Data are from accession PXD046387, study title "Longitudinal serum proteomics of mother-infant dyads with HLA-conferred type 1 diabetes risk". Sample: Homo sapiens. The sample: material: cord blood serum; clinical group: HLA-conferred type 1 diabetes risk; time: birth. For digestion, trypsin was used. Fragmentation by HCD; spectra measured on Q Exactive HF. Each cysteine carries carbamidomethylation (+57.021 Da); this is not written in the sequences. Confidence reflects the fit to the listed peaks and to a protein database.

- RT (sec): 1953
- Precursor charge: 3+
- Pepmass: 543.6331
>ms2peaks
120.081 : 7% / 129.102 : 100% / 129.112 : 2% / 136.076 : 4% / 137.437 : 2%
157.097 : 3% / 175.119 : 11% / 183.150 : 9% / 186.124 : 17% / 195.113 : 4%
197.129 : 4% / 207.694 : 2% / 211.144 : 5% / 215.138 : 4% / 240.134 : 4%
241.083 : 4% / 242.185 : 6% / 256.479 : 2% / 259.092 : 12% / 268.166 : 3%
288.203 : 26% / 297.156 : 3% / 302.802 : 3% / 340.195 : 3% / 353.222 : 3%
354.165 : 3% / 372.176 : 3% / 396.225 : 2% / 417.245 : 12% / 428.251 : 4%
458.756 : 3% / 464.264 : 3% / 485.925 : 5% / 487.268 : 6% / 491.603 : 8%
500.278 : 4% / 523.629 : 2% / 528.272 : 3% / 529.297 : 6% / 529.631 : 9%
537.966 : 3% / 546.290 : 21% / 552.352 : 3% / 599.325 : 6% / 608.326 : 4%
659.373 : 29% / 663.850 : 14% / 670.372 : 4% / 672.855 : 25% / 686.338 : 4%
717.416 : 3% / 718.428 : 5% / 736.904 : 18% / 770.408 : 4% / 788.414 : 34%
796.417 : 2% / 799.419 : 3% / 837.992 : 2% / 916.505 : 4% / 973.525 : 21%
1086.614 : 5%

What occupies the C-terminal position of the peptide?
Arginine (R)

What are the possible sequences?
KWDILGKSLEFHR, fairly confident, 95%

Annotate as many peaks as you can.
m/z 120.08: F immonium
m/z 175.12: y1+
m/z 458.76: y7++
m/z 487.27: y8++
m/z 537.97: p-NH3+++
m/z 659.37: b11++
m/z 770.41: y6-H2O+
m/z 788.41: y6+
m/z 916.51: y7+
m/z 973.53: y8+
m/z 1086.61: y9+

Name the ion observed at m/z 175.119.
The ion at m/z 175.119 is y1+, corresponding to the last residue (R), charge 1+.

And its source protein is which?
Probable guanine nucleotide exchange factor MCF2L2 (MCF2L2, Q86YR7), residues 419 to 431.

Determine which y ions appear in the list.
y1, y6, y7, y8 and y9.